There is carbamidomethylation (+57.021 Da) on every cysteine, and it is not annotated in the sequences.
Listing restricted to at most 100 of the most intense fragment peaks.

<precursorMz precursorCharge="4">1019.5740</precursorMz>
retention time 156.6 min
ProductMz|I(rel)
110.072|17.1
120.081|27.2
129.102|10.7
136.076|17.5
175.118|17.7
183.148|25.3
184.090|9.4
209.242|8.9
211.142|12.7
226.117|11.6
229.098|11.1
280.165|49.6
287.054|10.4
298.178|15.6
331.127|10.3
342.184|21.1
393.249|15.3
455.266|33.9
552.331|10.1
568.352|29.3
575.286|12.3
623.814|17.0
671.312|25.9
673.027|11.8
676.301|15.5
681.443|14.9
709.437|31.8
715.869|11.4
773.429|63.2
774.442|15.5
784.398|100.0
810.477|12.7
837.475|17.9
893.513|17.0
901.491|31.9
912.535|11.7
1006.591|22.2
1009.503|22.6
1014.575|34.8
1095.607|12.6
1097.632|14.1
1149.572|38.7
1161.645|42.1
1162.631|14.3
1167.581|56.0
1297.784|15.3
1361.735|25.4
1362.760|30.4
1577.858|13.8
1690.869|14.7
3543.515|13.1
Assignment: S[Formyl]SLAHFLPQGTPISLIPMLIIIETISLFIQPM[Oxidation]ALAVR
Certainty: 10%
Other possibilities: SS[Formyl]LAHFLPQGTPISLIPMLIIIETISLFIQPM[Oxidation]ALAVR, 10%; [Formyl]-SSLAHFLPQGTPISLIPMLIIIETISLFIQPM[Oxidation]ALAVR, 10%
Precursor neutral mass: 4074.267 Da
Peak annotations, assuming the first:
110.072 → immonium H
120.081 → immonium F
175.118 → y1
183.148 → int LP-CO
211.142 → int LP
226.117 → int PQ
229.098 → int PM
280.165 → int PIS-H2O
298.178 → int PIS
342.184 → int IPM
455.266 → int LIPM
568.352 → int PMLII
575.286 → b11-H2O++
623.814 → b12-H2O++
671.312 → b6
709.437 → y7-CH4SO
773.429 → y7
784.398 → b7
901.491 → y8
1009.503 → b9
1014.575 → y9
1149.572 → b11-H2O
1161.645 → y10
1167.581 → b11

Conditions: Sample species: Mus musculus. Sample details: genotype: wild type; material: heart; extract: integral membrane fraction (carbonate-extracted); time: adult. enzyme=trypsin.